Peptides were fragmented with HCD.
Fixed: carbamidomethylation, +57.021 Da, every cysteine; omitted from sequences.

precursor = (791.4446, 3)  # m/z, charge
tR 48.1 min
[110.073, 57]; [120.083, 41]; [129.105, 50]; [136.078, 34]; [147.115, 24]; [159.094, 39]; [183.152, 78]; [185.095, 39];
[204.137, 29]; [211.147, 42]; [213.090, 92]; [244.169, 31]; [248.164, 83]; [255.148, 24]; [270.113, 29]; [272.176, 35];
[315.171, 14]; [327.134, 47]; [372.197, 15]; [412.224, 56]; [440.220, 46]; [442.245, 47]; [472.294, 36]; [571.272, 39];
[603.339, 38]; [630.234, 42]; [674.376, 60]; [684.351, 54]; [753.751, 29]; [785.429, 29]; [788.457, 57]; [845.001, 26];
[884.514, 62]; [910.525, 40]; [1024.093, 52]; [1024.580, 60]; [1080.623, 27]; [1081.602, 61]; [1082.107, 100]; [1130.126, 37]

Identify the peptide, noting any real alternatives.
1) IPDGGLMLPLREPVVTLEGHTK - very strong

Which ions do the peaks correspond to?
mz,ion
1082.107,y20++ isotope
213.090,int(PD)
248.164,y2
183.152,a2
1081.602,y20++
674.376,y12-H2O++
788.457,y14++
110.073,H immonium
412.224,a5
684.351,b7
1024.093,y19++
129.105,y1-H2O
442.245,y4
327.134,int(PDGG)
440.220,b5
211.147,b2
910.525,y16++
185.095,int(PD-CO)
1130.126,y21++
753.751,y21+++
785.429,y7
270.113,int(PDG)
1080.623,y10
845.001,y15++
147.115,y1